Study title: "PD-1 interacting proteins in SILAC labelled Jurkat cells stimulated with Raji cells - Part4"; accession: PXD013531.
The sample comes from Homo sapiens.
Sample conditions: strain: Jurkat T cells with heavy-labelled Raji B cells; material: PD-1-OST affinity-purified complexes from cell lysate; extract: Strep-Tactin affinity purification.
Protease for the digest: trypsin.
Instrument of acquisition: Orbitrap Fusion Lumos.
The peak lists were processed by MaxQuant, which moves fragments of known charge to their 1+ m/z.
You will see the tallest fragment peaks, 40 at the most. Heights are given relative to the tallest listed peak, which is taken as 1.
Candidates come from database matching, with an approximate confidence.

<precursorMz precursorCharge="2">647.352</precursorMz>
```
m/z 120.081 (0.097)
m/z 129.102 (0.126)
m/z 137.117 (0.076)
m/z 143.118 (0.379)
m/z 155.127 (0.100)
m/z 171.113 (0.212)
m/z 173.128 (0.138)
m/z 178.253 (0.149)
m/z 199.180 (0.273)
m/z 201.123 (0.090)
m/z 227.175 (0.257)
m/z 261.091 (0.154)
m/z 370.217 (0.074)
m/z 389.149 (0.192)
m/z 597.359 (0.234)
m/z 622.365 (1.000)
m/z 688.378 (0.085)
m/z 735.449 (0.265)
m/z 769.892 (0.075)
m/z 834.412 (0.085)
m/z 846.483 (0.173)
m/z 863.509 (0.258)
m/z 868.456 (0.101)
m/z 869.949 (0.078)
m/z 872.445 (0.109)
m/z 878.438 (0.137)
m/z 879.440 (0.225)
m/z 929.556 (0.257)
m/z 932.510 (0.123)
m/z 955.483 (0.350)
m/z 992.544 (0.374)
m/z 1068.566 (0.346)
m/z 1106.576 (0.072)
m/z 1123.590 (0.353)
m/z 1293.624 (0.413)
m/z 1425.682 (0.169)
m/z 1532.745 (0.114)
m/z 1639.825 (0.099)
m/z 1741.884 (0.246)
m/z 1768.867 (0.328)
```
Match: AVMEQIPEIQK(+8.01), 0.99
Theoretical neutral mass: 1292.6890 Da
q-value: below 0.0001
Residues whose order the peaks leave open: A1-V2, P7-Q10
Fragment annotation: y(1)-H2O at 137.117, a(2) at 143.118, y(1) at 155.127, b(2) at 171.113, MEQ internal at 389.149, y(5) at 622.365, y(6) at 735.449, y(7)-NH3 at 846.483, y(7) at 863.509, y(8) at 992.544, y(9) at 1123.590